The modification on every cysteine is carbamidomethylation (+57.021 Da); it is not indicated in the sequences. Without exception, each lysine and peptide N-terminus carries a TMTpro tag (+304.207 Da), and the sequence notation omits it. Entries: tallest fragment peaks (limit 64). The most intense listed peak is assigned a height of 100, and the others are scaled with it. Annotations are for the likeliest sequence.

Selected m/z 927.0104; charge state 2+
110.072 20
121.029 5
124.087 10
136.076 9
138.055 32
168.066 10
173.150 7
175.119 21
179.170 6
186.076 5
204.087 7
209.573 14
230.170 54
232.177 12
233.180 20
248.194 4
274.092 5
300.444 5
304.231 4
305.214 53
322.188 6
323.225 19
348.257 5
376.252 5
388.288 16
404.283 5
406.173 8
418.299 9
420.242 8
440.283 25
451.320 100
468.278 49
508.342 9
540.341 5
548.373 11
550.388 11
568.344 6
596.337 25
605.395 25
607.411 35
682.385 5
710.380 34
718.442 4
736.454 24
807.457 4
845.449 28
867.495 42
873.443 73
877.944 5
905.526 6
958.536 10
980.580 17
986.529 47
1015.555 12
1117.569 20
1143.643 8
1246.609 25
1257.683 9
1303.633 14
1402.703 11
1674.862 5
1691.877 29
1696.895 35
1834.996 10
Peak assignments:
136.08	imm Y
305.21	cleaved tag
406.17	internal-QNY
440.28	a1
451.32	y1
468.28	b1
550.39	y2
568.34	a2
596.34	b2
607.41	y3
682.39	a3
710.38	b3
718.44	y4-H2O
736.45	y4
845.45	a4
867.50	y5
873.44	b4
958.54	a5
980.58	y6
986.53	b5
1117.57	b6
1143.64	y7
1246.61	b7
1257.68	y8
1303.63	b8
1402.70	b9
Suggested sequence: YQNYIMEGVK
Chance of being right: 0.99
Formula: C72[13C]14H135N15[15N]4O23S
Monoisotopic mass: 1852.0050 Da
Precursor error: +0.7 ppm
Share of listed intensity explained: 60%
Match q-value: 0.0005
Observed mass: 1852.006 Da
Order not fixed by the main ion series: none

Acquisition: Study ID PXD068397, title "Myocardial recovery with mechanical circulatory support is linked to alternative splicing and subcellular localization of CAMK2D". Derived from Homo sapiens. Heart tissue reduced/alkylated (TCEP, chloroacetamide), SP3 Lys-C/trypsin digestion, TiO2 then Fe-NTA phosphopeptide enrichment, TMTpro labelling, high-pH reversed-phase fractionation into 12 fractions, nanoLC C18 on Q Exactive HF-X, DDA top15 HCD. Protease: trypsin. Acquisition instrument: Q Exactive HF-X. Multiply charged fragments may be listed at their singly charged m/z, since the data were charge-deconvoluted.